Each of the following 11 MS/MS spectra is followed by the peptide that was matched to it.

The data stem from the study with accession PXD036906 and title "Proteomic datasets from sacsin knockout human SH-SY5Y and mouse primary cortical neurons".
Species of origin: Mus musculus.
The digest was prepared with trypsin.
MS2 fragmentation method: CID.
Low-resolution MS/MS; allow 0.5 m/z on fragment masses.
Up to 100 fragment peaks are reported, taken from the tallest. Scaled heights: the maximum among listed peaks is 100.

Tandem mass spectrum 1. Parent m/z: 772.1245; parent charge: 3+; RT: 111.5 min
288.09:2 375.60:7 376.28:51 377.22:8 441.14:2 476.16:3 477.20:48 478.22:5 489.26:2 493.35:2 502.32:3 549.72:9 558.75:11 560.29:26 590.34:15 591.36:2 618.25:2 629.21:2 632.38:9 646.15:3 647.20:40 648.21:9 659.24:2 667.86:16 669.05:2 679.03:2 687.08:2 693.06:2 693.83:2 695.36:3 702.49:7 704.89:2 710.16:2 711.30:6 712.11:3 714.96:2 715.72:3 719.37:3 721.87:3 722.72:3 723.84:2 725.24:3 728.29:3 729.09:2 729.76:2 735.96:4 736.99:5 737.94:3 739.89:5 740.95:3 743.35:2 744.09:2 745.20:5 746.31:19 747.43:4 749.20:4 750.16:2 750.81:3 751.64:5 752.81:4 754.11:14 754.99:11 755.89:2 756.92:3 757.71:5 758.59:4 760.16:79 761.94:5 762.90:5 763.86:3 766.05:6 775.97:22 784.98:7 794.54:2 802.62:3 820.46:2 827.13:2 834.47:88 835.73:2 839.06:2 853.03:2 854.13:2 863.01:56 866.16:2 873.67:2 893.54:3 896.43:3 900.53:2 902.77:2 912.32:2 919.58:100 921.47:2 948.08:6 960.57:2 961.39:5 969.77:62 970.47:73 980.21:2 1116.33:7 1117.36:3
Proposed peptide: (tmt)-FGAILGNTIFASFVGITK(tmt) 0.99
Mods: a TMT 6/10/11-plex tag on the N-terminus and a TMT 6/10/11-plex tag on K18 | Precursor error: +0.6 ppm | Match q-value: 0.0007 | Residues whose order the peaks leave open: F1-I4, L5-I9
Annotated peaks:
376.28: y1
477.20: y2
590.34: y3
647.20: y4
746.31: y5
893.54: y6
618.25: b4
558.75: b9(2+)
632.38: b10(2+)
667.86: b11(2+)
834.47: b14(2+)
863.01: b15(2+)
919.58: b16(2+)
970.47: b17(2+)
549.72: b9-H2O(2+)
775.97: b13-H2O(2+)
478.22: y2 M+1
591.36: y3 M+1
648.21: y4 M+1
747.43: y5 M+1

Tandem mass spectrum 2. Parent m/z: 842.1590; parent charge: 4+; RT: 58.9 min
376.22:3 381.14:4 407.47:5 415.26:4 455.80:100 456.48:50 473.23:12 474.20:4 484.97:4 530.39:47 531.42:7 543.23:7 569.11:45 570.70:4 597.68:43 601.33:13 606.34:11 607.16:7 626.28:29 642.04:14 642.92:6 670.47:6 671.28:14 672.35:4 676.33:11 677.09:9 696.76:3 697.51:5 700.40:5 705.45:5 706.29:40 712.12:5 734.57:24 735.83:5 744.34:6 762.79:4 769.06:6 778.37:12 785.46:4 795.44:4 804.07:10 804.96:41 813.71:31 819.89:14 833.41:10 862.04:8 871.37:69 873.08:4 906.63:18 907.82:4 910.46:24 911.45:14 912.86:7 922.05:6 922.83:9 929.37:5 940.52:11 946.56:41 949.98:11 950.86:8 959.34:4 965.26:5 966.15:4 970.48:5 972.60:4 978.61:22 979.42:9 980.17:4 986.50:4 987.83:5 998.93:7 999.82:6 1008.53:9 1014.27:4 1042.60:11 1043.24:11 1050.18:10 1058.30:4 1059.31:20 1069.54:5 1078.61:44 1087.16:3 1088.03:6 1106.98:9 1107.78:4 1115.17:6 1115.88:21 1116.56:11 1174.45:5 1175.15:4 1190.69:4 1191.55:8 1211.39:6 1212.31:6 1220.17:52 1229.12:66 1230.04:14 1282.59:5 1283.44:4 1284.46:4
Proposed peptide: (tmt)-GQGAGAGGGSGPGAAGAGSAGC(cam)TATGGPEPPDAGPK(tmt) 0.99
Mods: a TMT 6/10/11-plex tag on the N-terminus, carbamidomethylation on C22 and a TMT 6/10/11-plex tag on K36 | Precursor error: -1.2 ppm | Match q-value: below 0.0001 | Residues whose order the peaks leave open: G1-Q2, G3-A4, G5-A6, G9-S10, P12-A15, G16-A17, A20-A24, T25-G27, P28-E29, P30-D32
Annotated peaks:
376.22: y1
473.23: y2
530.39: y3
601.33: y4
910.46: y7
455.80: y7(2+)
569.11: y9(2+)
676.33: y12(2+)
906.63: y17(2+)
949.98: y18(2+)
978.61: y19(2+)
1042.60: y21(2+)
1190.69: y25(2+)
415.26: b2
543.23: b4
671.28: b6
785.46: b8
929.37: b10
986.50: b11
1282.59: b15
642.04: b15(2+)
734.57: b18(2+)
778.37: b19(2+)
1115.88: b27(2+)
795.44: y6-H2O
813.71: b20(2+) or y6
474.20: y2 M+1
531.42: y3 M+1
672.35: b6 M+1
1283.44: b15 M+1

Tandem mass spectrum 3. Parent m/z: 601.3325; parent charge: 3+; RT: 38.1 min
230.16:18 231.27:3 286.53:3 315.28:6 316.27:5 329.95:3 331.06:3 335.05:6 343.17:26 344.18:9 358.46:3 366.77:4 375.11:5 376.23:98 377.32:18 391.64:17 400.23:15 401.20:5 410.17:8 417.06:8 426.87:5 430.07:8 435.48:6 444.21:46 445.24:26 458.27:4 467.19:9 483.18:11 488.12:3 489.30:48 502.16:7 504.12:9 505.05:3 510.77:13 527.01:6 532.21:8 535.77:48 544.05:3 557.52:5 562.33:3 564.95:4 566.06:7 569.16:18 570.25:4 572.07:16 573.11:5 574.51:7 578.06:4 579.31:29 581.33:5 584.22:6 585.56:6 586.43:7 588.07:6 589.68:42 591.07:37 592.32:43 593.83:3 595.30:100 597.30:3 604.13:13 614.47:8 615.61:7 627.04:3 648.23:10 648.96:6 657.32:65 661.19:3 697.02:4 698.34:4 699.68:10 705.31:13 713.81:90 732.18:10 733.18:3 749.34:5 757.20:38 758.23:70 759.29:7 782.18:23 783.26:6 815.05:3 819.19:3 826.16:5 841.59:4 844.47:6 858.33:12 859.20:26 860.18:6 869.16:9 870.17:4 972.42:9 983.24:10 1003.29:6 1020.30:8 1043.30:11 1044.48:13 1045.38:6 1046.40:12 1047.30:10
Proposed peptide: (tmt)-NNNPISNSQDIK(tmt) 0.99
Mods: a TMT 6/10/11-plex tag on the N-terminus and a TMT 6/10/11-plex tag on K12 | Precursor error: +1.2 ppm | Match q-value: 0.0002 | Residues whose order the peaks leave open: N1-N3, P4-I5
Annotated peaks:
376.23: y1
489.30: y2
604.13: y3
732.18: y4
819.19: y5
410.17: y5(2+)
467.19: y6(2+)
1020.30: y7
510.77: y7(2+)
572.07: b3
782.18: b5
869.16: b6
983.24: b7
535.77: b8(2+)
657.32: b10(2+)
713.81: b11(2+)
483.18: b7-H2O(2+)
648.23: b10-H2O(2+)
430.07: a2
595.30: parent-H2O(3+)
377.32: y1 M+1
573.11: b3 M+1
733.18: y4 M+1
783.26: b5 M+1
870.17: b6 M+1

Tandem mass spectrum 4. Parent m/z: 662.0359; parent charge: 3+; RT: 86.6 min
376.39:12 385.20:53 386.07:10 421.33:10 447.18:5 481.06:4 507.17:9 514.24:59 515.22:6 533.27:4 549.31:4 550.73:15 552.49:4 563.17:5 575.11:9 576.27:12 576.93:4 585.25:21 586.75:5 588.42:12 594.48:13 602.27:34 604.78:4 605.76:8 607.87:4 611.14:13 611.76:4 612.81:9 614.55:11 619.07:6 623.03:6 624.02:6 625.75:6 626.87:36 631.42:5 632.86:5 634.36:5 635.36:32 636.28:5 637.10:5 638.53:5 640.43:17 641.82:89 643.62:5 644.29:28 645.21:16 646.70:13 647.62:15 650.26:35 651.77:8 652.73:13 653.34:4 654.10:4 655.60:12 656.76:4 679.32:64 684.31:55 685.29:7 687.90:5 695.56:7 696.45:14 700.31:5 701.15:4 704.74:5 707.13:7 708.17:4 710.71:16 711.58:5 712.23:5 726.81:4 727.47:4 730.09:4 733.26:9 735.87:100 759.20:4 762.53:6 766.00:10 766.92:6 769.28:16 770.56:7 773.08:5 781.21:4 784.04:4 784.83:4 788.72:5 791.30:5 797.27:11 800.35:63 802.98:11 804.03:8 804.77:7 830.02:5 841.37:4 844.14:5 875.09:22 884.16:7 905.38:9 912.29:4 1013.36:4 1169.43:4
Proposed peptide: (tmt)-AALGDLAGDSSLGLEPLR 0.90
Mods: a TMT 6/10/11-plex tag on the N-terminus | Precursor error: +1.0 ppm | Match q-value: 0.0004 | Residues whose order the peaks leave open: A1-L6, G8-D9, P16-L17
Annotated peaks:
385.20: y3
514.24: y4
684.31: y6
797.27: y7
770.56: b6
841.37: b7
1013.36: b9
507.17: b9(2+)
550.73: b10(2+)
594.48: b11(2+)
679.32: b13(2+)
735.87: b14(2+)
800.35: b15(2+)
905.38: b17(2+)
585.25: b11-H2O(2+)
641.82: b12-H2O(2+)
386.07: y3 M+1
515.22: y4 M+1
685.29: y6 M+1

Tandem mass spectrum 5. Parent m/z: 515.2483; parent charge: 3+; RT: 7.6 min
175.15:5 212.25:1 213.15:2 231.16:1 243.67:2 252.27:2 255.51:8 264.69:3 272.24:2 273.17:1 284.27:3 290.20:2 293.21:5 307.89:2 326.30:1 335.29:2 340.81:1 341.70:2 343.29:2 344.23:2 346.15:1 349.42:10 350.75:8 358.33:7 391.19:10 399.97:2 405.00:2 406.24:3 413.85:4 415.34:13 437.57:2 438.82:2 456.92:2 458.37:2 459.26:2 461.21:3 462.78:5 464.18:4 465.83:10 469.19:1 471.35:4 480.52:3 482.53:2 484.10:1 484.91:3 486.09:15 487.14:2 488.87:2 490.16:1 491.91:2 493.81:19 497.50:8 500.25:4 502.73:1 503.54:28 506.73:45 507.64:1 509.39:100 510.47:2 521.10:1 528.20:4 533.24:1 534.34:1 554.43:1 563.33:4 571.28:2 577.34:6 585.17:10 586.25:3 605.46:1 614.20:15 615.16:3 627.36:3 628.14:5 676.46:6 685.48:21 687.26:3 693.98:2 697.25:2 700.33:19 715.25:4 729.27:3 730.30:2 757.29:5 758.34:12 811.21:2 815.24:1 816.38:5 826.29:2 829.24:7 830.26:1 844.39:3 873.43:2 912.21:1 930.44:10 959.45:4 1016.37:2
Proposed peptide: (tmt)-GQAQTEDGHTDR 0.99
Mods: a TMT 6/10/11-plex tag on the N-terminus | Precursor error: +0.3 ppm | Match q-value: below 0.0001 | Residues whose order the peaks leave open: G1-A3, T10-D11
Annotated peaks:
175.15: y1
391.19: y3
528.20: y4
585.17: y5
700.33: y6
350.75: y6(2+)
829.24: y7
930.44: y8
465.83: y8(2+)
486.09: b3
614.20: b4
715.25: b5
844.39: b6
959.45: b7
1016.37: b8
577.34: b9(2+)
685.48: b11(2+)
415.34: b2 or y7(2+)
487.14: b3 M+1
586.25: y5 M+1
615.16: b4 M+1
830.26: y7 M+1

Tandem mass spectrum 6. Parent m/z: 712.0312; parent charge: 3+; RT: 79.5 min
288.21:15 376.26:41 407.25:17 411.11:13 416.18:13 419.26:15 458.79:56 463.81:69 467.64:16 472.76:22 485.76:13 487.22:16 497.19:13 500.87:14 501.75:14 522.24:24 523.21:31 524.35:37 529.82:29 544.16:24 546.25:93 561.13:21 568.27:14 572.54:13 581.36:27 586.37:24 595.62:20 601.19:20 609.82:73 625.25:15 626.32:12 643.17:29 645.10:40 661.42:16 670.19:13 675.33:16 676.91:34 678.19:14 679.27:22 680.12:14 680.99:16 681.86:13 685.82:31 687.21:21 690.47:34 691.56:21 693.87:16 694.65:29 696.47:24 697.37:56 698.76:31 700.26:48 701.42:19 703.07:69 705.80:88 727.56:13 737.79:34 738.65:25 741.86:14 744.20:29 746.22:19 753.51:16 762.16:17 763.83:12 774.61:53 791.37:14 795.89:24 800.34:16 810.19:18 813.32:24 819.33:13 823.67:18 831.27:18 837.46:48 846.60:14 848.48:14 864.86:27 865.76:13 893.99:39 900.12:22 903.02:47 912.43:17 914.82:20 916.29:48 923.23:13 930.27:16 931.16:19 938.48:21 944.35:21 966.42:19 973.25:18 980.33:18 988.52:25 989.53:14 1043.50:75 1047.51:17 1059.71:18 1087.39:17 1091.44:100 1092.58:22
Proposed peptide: (tmt)-YYSPPPINGPGPDFDLR 0.99
Mods: a TMT 6/10/11-plex tag on the N-terminus | Precursor error: -0.8 ppm | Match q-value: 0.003 | Residues whose order the peaks leave open: Y1-P5, P6-I7, G11-D15, L16-R17
Annotated peaks:
288.21: y2
819.33: y7
916.29: y8
458.79: y8(2+)
487.22: y9(2+)
1087.39: y10
837.46: b5
1047.51: b7
581.36: b8(2+)
609.82: b9(2+)

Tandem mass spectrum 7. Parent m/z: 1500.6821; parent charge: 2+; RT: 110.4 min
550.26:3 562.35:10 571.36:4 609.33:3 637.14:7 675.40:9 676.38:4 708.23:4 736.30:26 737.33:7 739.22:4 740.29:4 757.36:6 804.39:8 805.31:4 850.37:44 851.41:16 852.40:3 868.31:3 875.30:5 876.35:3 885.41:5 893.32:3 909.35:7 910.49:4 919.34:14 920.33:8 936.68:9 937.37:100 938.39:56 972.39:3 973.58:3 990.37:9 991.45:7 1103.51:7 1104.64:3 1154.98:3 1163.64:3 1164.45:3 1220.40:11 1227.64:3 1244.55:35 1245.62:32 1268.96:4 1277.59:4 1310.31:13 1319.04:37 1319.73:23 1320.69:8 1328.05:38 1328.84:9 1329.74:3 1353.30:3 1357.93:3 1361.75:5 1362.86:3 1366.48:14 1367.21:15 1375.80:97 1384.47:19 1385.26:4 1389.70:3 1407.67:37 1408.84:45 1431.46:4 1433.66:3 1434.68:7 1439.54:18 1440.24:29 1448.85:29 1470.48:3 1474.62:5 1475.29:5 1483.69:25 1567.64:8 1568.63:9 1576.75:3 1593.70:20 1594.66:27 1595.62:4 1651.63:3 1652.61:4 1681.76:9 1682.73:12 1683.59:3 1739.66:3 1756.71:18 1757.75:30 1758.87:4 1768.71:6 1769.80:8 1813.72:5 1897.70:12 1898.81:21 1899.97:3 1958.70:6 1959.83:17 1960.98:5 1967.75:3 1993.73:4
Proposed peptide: (tmt)-C(cam)C(cam)SVNSPPLYC(cam)NSEIDAEINTLQS 0.99
Mods: a TMT 6/10/11-plex tag on the N-terminus, carbamidomethylation on C1, carbamidomethylation on C2 and carbamidomethylation on C11 | Precursor error: -0.6 ppm | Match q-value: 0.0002 | Residues whose order the peaks leave open: C1-C2, P7-L9, N20-S24
Annotated peaks:
562.35: y5
675.40: y6
804.39: y7
875.30: y8
990.37: y9
1319.73: y12
1433.66: y13
1593.70: y14
1756.71: y15
550.26: b2
637.14: b3
736.30: b4
850.37: b5
937.37: b6
1244.55: b9
1407.67: b10
1567.64: b11
1681.76: b12
1768.71: b13
1897.70: b14
972.39: y9-H2O
1576.75: y14-NH3
1739.66: y15-NH3
919.34: b6-H2O
1227.64: b9-NH3
1389.70: b10-H2O
609.33: a3
708.23: a4
909.35: a6
676.38: y6 M+1
737.33: b4 M+1
805.31: y7 M+1
851.41: b5 M+1
876.35: y8 M+1
938.39: b6 M+1
991.45: y9 M+1
1245.62: b9 M+1
1320.69: y12 M+1
1568.63: b11 M+1

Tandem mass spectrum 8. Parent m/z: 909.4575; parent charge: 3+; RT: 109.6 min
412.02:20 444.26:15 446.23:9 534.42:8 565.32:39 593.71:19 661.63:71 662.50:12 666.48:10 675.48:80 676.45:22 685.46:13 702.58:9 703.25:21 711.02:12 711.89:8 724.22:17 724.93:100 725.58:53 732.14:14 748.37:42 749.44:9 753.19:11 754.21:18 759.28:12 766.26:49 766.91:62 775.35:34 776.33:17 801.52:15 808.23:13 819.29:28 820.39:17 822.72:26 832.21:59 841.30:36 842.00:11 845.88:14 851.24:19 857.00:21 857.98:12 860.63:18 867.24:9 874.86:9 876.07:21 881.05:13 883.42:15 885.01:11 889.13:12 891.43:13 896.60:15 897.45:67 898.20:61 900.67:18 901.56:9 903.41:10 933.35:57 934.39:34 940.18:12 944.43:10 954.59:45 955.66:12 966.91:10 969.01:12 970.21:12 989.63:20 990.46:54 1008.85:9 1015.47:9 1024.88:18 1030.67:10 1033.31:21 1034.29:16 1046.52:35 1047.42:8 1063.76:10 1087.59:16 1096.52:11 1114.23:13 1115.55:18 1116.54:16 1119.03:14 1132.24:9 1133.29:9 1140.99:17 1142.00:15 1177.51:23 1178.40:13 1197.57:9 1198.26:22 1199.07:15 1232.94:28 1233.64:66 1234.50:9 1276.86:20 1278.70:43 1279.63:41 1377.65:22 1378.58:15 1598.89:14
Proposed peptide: (tmt)-VDLQHFC(cam)GYVTMLNASSQLASR 0.99
Mods: a TMT 6/10/11-plex tag on the N-terminus and carbamidomethylation on C7 | Precursor error: -0.4 ppm | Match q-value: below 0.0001 | Residues whose order the peaks leave open: V1-D2, L3-Q4, H5-C7, G8-Y9, S17-Q18, A20-S21
Annotated peaks:
446.23: y4
661.63: y6
748.37: y7
819.29: y8
933.35: y9
1046.52: y10
1177.51: y11
1278.70: y12
1377.65: y13
444.26: b2
685.46: b4
565.32: b7(2+)
675.48: b9(2+)
724.93: b10(2+)
775.35: b11(2+)
841.30: b12(2+)
897.45: b13(2+)
954.59: b14(2+)
990.46: b15(2+)
1140.99: b18(2+)
1197.57: b19(2+)
1276.86: b21(2+)
662.50: y6 M+1
749.44: y7 M+1
820.39: y8 M+1
934.39: y9 M+1
1047.42: y10 M+1
1178.40: y11 M+1
1279.63: y12 M+1
1378.58: y13 M+1

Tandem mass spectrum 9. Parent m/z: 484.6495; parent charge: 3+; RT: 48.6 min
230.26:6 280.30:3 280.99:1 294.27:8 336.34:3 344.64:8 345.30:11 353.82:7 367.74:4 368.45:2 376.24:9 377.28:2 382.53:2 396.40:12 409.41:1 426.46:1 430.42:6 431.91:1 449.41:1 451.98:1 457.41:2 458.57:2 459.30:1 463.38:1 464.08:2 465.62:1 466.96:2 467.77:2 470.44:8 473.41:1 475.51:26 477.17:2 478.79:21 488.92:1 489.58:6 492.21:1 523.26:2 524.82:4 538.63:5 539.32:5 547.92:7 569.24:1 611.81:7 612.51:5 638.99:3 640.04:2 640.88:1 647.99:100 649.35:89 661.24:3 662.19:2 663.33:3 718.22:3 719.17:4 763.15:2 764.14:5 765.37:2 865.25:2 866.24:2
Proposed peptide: (tmt)-VHPVTTLVK(tmt) 0.90
Mods: a TMT 6/10/11-plex tag on the N-terminus and a TMT 6/10/11-plex tag on K9 | Precursor error: -0.7 ppm | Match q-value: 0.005 | Residues whose order the peaks leave open: V1-T5, T6-L7
Annotated peaks:
376.24: y1
475.51: y2
345.30: y4(2+)
489.58: b7(2+)
457.41: y2-H2O
478.79: parent-H2O(3+)
377.28: y1 M+1

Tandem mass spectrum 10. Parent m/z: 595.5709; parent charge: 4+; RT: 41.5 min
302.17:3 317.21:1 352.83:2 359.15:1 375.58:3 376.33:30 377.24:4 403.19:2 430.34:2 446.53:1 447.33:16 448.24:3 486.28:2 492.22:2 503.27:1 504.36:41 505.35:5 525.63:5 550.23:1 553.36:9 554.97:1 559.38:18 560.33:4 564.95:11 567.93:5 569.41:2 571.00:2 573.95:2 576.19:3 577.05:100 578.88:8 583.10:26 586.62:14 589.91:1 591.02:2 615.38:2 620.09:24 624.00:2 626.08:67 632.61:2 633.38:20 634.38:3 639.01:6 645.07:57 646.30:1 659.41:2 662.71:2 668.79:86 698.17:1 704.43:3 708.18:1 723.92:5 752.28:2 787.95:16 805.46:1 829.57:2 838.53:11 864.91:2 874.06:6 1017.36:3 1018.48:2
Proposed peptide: (tmt)-K(tmt)ESGEGAEAEGATAEGAK(tmt) 0.99
Mods: a TMT 6/10/11-plex tag on the N-terminus, a TMT 6/10/11-plex tag on K1 and a TMT 6/10/11-plex tag on K18 | Precursor error: +0.5 ppm | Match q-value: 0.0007 | Residues whose order the peaks leave open: K1-A9, G11-A12
Annotated peaks:
376.33: y1
447.33: y2
504.36: y3
633.38: y4
704.43: y5
659.41: b9(2+)
723.92: b10(2+)
787.95: b12(2+)
838.53: b13(2+)
874.06: b14(2+)
829.57: b13-H2O(2+)
559.38: a1 or b7(2+)
377.24: y1 M+1
448.24: y2 M+1
505.35: y3 M+1
634.38: y4 M+1

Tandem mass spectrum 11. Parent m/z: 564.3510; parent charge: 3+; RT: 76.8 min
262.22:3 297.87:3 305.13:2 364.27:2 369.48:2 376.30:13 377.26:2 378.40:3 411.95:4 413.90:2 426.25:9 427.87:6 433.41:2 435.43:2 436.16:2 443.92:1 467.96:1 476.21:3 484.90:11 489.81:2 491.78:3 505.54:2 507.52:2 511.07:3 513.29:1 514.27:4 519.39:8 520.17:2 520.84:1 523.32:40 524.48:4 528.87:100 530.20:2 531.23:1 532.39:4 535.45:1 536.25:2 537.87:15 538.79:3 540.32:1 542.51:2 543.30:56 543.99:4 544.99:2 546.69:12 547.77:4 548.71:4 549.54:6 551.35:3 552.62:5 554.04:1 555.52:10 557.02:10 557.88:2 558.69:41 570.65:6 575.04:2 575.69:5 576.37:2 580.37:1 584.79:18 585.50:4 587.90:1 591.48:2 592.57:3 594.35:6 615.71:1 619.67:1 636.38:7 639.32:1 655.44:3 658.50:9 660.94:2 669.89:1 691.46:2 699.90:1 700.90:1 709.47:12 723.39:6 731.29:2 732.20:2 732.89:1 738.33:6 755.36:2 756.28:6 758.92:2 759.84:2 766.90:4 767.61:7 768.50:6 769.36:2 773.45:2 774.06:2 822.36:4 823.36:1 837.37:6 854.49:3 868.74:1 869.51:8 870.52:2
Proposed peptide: (tmt)-RNVGVVNSLFK(tmt) 0.99
Mods: a TMT 6/10/11-plex tag on the N-terminus and a TMT 6/10/11-plex tag on K11 | Precursor error: +0.9 ppm | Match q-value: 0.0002 | Residues whose order the peaks leave open: R1-V3, G4-V5
Annotated peaks:
376.30: y1
523.32: y2
636.38: y3
723.39: y4
546.69: y8(2+)
755.36: b5
854.49: b6
484.90: b7(2+)
584.79: b9(2+)
658.50: b10(2+)
537.87: y8-H2O(2+)
558.69: parent-H2O(3+)
377.26: y1 M+1
524.48: y2 M+1